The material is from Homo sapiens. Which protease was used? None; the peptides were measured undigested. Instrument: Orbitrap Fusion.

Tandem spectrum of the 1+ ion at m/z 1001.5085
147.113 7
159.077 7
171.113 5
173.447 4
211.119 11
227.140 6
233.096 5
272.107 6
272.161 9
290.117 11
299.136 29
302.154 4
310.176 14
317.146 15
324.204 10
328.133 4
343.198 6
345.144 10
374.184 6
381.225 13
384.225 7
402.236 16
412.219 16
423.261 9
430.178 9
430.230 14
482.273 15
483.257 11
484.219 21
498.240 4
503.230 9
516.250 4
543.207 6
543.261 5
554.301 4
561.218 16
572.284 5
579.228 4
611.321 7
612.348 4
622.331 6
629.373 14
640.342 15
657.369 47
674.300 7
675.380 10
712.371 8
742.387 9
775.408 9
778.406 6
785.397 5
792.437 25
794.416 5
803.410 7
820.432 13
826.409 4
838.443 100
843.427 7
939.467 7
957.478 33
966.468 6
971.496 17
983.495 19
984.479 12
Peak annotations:
y2: 345.144
y4: 572.284
y6: 742.387
b2: 159.077
b4: 317.146
b5: 430.230
b7: 657.369
b8: 820.432
y7-17: 826.409
b4-18: 299.136
b5-18: 412.219
b6-18: 483.257
b7-17: 640.342
b8-17: 803.410
a5: 402.236
a7: 629.373
a8: 792.437
precursor-18: 983.495
precursor-17: 984.479
int TGL: 272.161
int ATGL: 343.198
First choice: SATGLARYY (confidence 99%)
Bonds covered: 6 of 8
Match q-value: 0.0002
Protein: Voltage-dependent calcium channel subunit alpha-2/delta-1 (CACNA2D1, P54289)
Residues: 210-218
Taxon: Homo sapiens
Order not fixed by the main ion series: S1-A2, A6-R7
Likely co-fragmented peptide: GTMTGMLYK (1+, m/z 1001.48): y1 147.113, b3 290.117, y2 310.176, y3 423.261, y4 554.301, b6 579.228, y5 611.321, y6 712.371